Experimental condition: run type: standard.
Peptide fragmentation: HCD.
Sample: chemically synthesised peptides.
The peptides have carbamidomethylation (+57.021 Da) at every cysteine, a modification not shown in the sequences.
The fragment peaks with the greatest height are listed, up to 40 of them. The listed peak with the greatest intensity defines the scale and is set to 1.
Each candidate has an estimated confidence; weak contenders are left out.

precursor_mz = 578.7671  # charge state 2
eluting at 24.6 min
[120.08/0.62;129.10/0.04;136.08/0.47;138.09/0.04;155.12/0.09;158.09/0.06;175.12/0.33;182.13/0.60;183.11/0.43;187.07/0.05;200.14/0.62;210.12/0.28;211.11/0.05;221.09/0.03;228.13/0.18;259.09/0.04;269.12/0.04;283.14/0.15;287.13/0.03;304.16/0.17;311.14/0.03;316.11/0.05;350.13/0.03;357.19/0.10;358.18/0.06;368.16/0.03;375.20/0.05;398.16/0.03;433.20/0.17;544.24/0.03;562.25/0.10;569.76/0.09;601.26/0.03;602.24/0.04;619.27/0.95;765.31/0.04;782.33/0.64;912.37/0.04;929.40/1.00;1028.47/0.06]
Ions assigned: 175.12 [y1] | 304.16 [y2] | 433.20 [y3] | 562.25 [y4] | 619.27 [y5] | 782.33 [y6] | 929.40 [y7] | 1028.47 [y8] | 228.13 [b2] | 375.20 [b3] | 158.09 [y1-17] | 287.13 [y2-17] | 544.24 [y4-18] | 601.26 [y5-18] | 602.24 [y5-17] | 765.31 [y6-17] | 912.37 [y7-17] | 210.12 [b2-18] | 211.11 [b2-17] | 357.19 [b3-18] | 358.18 [b3-17] | 200.14 [a2] | 569.76 [prec-18(2+)] | 187.07 [int(GE)] | 221.09 [int(YG)] | 259.09 [int(EE)] | 283.14 [int(FY-28)] | 311.14 [int(FY)] | 316.11 [int(GEE)] | 350.13 [int(YGE)] | 368.16 [int(FYG)] | 120.08 [Imm-F] | 136.08 [Imm-Y]
Interpretation: QVFYGEEER
Match confidence: near certain
PTMs: none
Molecular formula: C51H73N13O18
Backbone bonds with an ion: 8 of 8
Order not fixed by the main ion series: none